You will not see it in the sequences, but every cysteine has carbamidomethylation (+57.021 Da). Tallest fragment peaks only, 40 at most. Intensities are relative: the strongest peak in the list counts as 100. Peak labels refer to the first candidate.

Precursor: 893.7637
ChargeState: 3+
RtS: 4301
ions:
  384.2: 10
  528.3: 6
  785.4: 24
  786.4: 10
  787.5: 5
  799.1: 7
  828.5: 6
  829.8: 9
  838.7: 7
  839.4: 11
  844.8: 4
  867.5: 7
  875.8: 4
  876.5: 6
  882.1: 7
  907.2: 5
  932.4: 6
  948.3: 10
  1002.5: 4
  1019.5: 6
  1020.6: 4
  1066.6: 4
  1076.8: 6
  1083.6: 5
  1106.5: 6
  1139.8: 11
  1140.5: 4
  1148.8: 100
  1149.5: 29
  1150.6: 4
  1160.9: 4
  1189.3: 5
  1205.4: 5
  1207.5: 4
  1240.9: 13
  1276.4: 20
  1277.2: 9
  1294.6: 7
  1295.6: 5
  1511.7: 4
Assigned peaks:
y5	528.3
y7 +PC	785.4
y8 +F	932.4
y9 +S	1019.5
y10 +S	1106.5
y11 +T	1207.5
y12 +S	1294.6
y15^2+ +SSK	799.1
y17^2+ +TN(deam)	907.2
y22^2+	1148.8
y23^2+ +I	1205.4
y24^2+ +A	1240.9
y25^2+ +A	1276.4
b4	384.2
b9	867.5
b11 +TN(deam)	1083.6
b19^2+	948.3
b21^2+ +PC	1076.8
b23^2+ +PA	1160.9
b24^2+ +G	1189.3
y22-H2O^2+	1139.8
b11-NH3	1066.6
y7 isotope	786.4
y9 isotope	1020.6
y12 isotope	1295.6
Potential peptides:
1. KAAIPSALDTN(deam)SSKSTSSFPCPAGHF (very likely)
Molecular formula: C116H179N31O40S; Error: +1.7 ppm; Backbone bonds with an ion: 15 of 25; Source protein: Galectin-3-binding protein (LGALS3BP, Q08380); Residues: 541-566; Protein's organism: Homo sapiens; Observed mass: 2678.269 Da

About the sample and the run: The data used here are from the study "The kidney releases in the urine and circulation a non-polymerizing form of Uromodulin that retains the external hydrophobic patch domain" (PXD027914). Taxon: Homo sapiens. Sample details: method: Orbitrap Fusion Lumos, chymotrypsin digest, CID. Proteins were digested with chymotrypsin. The fragmentation method was CID. Fragment m/z values are accurate only to about 0.5.